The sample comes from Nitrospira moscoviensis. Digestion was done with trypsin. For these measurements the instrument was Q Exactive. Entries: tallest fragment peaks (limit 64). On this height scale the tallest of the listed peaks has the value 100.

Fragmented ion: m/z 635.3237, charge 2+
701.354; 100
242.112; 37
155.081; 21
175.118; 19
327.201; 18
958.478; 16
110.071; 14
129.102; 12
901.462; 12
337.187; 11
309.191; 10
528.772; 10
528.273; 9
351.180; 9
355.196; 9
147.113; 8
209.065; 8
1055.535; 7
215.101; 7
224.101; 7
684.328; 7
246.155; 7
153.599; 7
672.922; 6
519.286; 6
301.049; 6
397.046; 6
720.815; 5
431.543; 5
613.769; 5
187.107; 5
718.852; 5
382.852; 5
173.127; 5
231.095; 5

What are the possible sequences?
VDPGSLPTEQAR (confidence 0.99)

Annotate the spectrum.
int. PG: 155.081
y1: 175.118
a2: 187.107
b2: 215.101
int. PGS-H2O: 224.101
int. TE: 231.095
int. PGS: 242.112
y2: 246.155
y6++: 351.180
int. PGSL: 355.196
y10++: 528.273
y10++ iso1: 528.772
y6-NH3: 684.328
y6: 701.354
y8: 901.462
y9: 958.478
y10: 1055.535

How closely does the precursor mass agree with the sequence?
The calculated value is m/z 635.3253, and the resulting error is -2.5 ppm.

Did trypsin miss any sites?
No site was missed.